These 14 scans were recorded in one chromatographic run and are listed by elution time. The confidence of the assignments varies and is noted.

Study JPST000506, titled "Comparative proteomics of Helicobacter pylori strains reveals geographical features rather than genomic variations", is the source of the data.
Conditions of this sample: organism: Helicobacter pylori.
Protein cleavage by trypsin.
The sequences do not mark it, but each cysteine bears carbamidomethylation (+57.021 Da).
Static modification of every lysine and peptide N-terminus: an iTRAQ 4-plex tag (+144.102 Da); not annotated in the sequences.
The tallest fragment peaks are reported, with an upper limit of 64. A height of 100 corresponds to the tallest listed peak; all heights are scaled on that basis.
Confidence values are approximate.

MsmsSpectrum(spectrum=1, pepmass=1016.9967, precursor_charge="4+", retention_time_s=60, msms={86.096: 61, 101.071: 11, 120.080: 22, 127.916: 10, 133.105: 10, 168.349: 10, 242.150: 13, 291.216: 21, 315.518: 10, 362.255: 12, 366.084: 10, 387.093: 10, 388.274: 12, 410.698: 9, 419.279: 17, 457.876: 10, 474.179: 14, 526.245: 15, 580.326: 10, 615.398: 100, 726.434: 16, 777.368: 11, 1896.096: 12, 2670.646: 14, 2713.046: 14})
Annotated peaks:
86.10	immonium L/I
101.07	immonium Q
120.08	immonium F
242.15	internal IQ
291.22	y1
362.26	y2
419.28	y3
526.25	b3
615.40	y5
726.43	y6-NH3
Call: YSMPVPM[+15.9949]MNIIN[+0.9840]GGEHADNNVDIQEFMIQPVGAK
Probability: 20%
Alternative assignments: YSMPVPM[+15.9949]MNIINGGEHADNNVDIQEFMIQPVGAK isolated at M+1 - 10%; YSMPVPMM[+15.9949]NIINGGEHADNNVDIQEFMIQPVGAK isolated at M+1 - 10%; YSMPVPMMNIINGGEHADNNVDIQEFM[+15.9949]IQPVGAK isolated at M+1 - 5%
Neutral mass: 4063.958 Da

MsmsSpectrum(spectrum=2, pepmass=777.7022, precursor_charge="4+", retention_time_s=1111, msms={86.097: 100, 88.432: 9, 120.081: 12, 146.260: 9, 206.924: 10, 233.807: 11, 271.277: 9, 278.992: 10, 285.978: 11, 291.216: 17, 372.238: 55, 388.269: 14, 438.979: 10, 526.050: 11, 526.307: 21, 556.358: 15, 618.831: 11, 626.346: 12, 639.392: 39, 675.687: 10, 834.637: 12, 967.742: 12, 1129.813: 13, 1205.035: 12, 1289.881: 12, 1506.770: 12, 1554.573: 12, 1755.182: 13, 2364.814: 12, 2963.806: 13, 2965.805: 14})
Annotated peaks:
86.10	immonium L/I
120.08	immonium F
291.22	y1
372.24	b3
388.27	y2
526.31	b5
556.36	y4
639.39	b6
Call: AGVPGIPPN[+0.9840]STLVFDVELLDVKPAPK isolated at M+1
Probability: 35%
Alternative assignments: AGVPGIPPNSTLVFDVELLDVKPAPK isolated at M+2 - 25%
The extra dalton could be deamidation or an isotope peak.
Neutral mass: 3106.780 Da (M+1 peak)

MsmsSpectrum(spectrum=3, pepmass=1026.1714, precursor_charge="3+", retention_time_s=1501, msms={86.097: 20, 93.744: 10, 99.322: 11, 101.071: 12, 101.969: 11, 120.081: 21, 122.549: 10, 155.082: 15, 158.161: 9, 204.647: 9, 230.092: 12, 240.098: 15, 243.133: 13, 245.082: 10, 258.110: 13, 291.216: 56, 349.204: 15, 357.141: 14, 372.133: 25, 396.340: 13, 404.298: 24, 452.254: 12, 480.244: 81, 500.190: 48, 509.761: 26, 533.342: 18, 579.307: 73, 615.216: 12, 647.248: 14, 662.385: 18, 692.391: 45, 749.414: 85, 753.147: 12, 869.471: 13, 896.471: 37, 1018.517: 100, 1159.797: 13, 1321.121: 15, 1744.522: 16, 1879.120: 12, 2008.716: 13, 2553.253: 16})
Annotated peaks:
86.10	immonium L/I
101.07	immonium Q
120.08	immonium F
155.08	internal PG
240.10	internal EQ-H2O
243.13	internal LE
258.11	internal EQ
291.22	y1
349.20	b2
357.14	internal PGSD
404.30	y2
480.24	b3
509.76	y8²⁺
533.34	y3
579.31	b4
662.39	y4
692.39	b5
749.41	b6
896.47	b7
1018.52	y8
Call: GFMVLGFP[+15.9949]CNQFLEQEPGSDEEIK isolated at M+1
Probability: 90%
Cleavages seen: 11 of 23
Neutral mass: 3075.492 Da (M+1 peak)
Order not shown by the fragments: G1-F2, P8-E16, P17-D20

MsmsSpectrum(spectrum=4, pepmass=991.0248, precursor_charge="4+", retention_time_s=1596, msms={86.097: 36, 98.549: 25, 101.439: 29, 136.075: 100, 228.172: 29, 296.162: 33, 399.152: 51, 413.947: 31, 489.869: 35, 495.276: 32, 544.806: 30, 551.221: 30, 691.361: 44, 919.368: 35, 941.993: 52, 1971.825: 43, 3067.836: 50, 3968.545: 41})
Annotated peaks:
86.10	immonium L/I
136.08	immonium Y
399.15	internal PADD
691.36	b6
941.99	y18²⁺
Call: TGSITSVQAVYVPADDLTDPSPATTFAHLDATVVLSR isolated at M+1
Probability: 60%
Neutral mass: 3960.070 Da (M+1 peak)

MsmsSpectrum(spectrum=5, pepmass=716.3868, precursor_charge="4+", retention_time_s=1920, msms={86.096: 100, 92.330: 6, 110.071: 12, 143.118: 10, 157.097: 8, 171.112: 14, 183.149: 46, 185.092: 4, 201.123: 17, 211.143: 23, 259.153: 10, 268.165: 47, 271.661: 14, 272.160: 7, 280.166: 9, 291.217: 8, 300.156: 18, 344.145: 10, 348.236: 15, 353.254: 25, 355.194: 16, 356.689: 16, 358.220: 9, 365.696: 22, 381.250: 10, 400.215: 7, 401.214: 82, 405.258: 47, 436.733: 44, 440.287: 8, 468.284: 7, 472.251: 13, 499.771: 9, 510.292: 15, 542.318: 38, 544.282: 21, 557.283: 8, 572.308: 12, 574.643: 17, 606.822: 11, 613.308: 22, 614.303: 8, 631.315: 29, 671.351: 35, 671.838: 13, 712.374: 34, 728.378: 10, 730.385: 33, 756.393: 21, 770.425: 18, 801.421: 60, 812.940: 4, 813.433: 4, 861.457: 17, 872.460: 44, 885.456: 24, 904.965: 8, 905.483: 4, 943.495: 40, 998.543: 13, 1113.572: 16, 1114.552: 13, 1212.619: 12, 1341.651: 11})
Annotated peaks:
86.10	immonium L/I
291.22	y1
Call: QQKSNDSAFGDVTTIRTSVTFK
Probability: 20%
Alternative assignments: VDINTPDVDVHGPDWHLKM[+15.9949]PK isolated at M+1 - 10%
Another sequence also explains some of the peaks.
Neutral mass: 2861.518 Da

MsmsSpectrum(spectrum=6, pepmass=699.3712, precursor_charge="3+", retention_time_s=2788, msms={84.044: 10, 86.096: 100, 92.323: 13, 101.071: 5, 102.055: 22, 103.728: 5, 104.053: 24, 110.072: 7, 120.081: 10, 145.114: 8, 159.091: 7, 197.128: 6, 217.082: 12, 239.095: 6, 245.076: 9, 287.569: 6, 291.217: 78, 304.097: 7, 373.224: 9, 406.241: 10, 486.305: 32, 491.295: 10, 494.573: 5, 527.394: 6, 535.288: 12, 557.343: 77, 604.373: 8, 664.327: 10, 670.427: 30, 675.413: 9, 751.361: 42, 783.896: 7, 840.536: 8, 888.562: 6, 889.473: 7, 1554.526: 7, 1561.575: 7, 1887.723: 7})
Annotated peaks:
84.04	immonium E-H2O
86.10	immonium L/I
102.06	immonium E
104.05	immonium M
217.08	internal SE
245.08	internal DE
291.22	y1
373.22	b2
406.24	y2
486.31	b3
535.29	y3
557.34	b4
664.33	y4
670.43	b5
751.36	y5
840.54	b7
Call: DIIAILGM[+15.9949]DELSEEDK isolated at M+1
Probability: 90%
Cleavages seen: 10 of 15
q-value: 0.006
Neutral mass: 2095.092 Da (M+1 peak)
Order not shown by the fragments: D1-I2, L6-G7, M8-L11

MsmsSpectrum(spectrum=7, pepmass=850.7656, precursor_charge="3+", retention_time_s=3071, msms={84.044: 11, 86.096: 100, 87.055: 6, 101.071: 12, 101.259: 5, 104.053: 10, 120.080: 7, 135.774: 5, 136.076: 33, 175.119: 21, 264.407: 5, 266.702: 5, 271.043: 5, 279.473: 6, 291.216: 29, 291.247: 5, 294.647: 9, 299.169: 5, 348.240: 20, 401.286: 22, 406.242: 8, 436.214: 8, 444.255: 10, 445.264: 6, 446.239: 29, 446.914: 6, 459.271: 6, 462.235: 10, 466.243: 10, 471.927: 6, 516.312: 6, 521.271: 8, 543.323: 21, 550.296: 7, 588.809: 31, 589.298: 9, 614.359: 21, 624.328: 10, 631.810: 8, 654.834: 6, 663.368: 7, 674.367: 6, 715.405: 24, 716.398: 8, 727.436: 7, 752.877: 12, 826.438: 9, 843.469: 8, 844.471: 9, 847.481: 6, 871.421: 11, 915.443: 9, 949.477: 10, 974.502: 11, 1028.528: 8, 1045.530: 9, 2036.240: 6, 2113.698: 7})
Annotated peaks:
84.04	immonium E-H2O
86.10	immonium L/I
87.06	immonium N
101.07	immonium Q
104.05	immonium M
120.08	immonium F
175.12	y1
294.65	b4²⁺
299.17	internal LNA
401.29	y3
445.26	a3
466.24	b7-H2O²⁺
516.31	y4
588.81	b9²⁺
624.33	b10²⁺
715.41	y7
752.88	b12²⁺
826.44	y8-NH3
843.47	y8
844.47	y8 isotope
949.48	b7
974.50	y9
1028.53	y10-NH3
1045.53	y10
Call: RGDDFITLNAEQAMQGAADILR isolated at M+1
Probability: 95%
Cleavages seen: 11 of 21
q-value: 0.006
Neutral mass: 2549.275 Da (M+1 peak)
Order not shown by the fragments: R1-D4, F5-T7, L8-N9, E11-Q12, G16-A18

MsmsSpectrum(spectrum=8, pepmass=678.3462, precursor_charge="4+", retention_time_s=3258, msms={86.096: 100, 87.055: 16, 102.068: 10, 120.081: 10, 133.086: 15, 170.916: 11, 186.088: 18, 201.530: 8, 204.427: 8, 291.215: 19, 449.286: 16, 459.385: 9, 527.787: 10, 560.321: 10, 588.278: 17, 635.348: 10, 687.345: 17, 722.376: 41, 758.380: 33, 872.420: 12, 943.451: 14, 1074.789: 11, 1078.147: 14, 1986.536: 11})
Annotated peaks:
86.10	immonium L/I
87.06	immonium N
186.09	internal AN
291.22	y1
449.29	y3
560.32	y4-H2O
588.28	b5
635.35	y5
687.35	b6
722.38	y6
758.38	b7
872.42	b8
943.45	b9
Call: AEAGDVANAILDGTDAVM[+15.9949]LSGESAK isolated at M+1
Probability: 90%
Cleavages seen: 9 of 24
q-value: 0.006
Neutral mass: 2709.356 Da (M+1 peak)
Order not shown by the fragments: A1-D5, I10-L19, G21-E22, S23-A24

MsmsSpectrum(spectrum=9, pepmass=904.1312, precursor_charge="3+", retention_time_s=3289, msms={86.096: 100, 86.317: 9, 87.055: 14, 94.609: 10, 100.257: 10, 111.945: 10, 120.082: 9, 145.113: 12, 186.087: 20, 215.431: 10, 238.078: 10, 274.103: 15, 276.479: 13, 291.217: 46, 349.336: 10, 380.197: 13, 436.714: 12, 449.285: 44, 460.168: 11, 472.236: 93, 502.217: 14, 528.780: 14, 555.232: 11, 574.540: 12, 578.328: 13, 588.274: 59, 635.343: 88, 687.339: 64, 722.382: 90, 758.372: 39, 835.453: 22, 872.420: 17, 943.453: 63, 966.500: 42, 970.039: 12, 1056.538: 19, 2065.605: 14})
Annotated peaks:
86.10	immonium L/I
87.06	immonium N
186.09	internal AN
274.10	internal DGT
291.22	y1
449.29	y3
578.33	y4
588.27	b5
635.34	y5
687.34	b6
722.38	y6
758.37	b7
835.45	y7
872.42	b8
943.45	b9
1056.54	b10
Call: AEAGDVANAILDGTDAVM[+15.9949]LSGESAK isolated at M+1
Probability: 99%
Cleavages seen: 12 of 24
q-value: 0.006
Neutral mass: 2709.372 Da (M+1 peak)
Order not shown by the fragments: A1-D5, L11-M18, S23-A24

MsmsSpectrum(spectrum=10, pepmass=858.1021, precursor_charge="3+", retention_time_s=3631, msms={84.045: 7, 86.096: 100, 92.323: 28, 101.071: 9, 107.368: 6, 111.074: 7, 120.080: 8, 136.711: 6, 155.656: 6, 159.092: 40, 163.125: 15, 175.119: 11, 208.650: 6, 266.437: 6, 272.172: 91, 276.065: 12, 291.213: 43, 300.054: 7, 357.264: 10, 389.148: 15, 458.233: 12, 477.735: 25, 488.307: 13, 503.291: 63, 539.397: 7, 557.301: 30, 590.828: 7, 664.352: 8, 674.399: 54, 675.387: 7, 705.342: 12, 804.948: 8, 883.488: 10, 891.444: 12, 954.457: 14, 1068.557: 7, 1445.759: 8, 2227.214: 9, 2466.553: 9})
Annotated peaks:
84.05	immonium Q-NH3
86.10	immonium L/I
101.07	immonium Q
159.09	immonium W
276.07	internal CD
291.21	y1
389.15	internal LCD
458.23	b3
503.29	y3
557.30	b4
705.34	y5
954.46	b8
Call: PTDVPDQGLLCDLLWSDPDK
Probability: 90%
Cleavages seen: 6 of 19
Neutral mass: 2571.284 Da
Order not shown by the fragments: P1-D3, P5-G8, L9-W15, S16-D17, P18-D19

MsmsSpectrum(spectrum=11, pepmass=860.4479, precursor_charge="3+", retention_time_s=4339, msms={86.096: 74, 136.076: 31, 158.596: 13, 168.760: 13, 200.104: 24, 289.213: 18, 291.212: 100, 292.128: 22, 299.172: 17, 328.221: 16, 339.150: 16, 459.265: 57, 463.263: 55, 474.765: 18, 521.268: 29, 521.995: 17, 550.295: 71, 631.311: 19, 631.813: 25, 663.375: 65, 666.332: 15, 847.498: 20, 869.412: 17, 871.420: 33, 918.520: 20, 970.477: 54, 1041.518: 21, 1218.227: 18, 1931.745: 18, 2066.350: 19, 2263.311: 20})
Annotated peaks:
86.10	immonium L/I
136.08	immonium Y
291.21	y1
292.13	internal AYG
459.27	b3
463.26	y3
474.77	y8²⁺
871.42	b7
970.48	b8
1041.52	b9
Call: SINPDEAVAYGAAVQ[+0.9840]AAVLMGDK
Probability: 50%
Alternative assignments: SINPDEAVAYGAAVQAAVLMGDK isolated at M+1 - 40%
The extra dalton could be deamidation or an isotope peak.
Neutral mass: 2578.322 Da

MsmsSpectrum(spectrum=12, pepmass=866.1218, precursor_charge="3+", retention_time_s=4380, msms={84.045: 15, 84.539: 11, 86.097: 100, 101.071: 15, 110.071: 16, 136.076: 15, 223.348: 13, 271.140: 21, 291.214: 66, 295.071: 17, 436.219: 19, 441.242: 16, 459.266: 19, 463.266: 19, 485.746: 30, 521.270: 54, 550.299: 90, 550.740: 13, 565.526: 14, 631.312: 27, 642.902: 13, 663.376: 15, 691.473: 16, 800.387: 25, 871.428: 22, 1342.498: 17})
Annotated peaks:
84.05	immonium E-H2O
86.10	immonium L/I
101.07	immonium Q
136.08	immonium Y
271.14	internal QAA
291.21	y1
459.27	b3
463.27	y3
800.39	b6
871.43	b7
Call: SINPDEAVAYGAAVQAAVLM[+15.9949]GDK isolated at M+2
Probability: 60%
Neutral mass: 2595.344 Da (M+2 peak)

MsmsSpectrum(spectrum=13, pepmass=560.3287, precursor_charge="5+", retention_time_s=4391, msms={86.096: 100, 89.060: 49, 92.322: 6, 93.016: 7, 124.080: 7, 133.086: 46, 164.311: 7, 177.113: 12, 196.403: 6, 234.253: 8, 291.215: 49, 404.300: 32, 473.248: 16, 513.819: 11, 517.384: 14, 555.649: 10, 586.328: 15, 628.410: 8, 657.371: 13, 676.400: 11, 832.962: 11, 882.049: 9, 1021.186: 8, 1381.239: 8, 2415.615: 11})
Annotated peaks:
86.10	immonium L/I
291.22	y1
404.30	y2
473.25	b4
513.82	b8²⁺
517.38	y3
586.33	b5
628.41	y4-H2O
657.37	b6
676.40	b11²⁺
832.96	b14²⁺
Call: AAEGIAPKPLDANQMAALVELLK isolated at M+2
Probability: 90%
Cleavages seen: 9 of 22
Neutral mass: 2796.607 Da (M+2 peak)
Order not shown by the fragments: A1-G4, P7-K8, P9-D11, A12-Q14, M15-E20

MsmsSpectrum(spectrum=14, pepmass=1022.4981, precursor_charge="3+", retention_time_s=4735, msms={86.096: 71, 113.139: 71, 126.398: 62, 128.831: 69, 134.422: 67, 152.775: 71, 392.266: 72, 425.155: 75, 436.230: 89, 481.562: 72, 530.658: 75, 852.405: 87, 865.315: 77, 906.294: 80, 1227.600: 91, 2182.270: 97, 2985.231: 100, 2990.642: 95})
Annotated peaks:
86.10	immonium L/I
392.27	y2
436.23	b2
Call: QYPIVSIEDGLDESDWDGFAYQTK isolated at M+1
Probability: 25%
Neutral mass: 3064.472 Da (M+1 peak)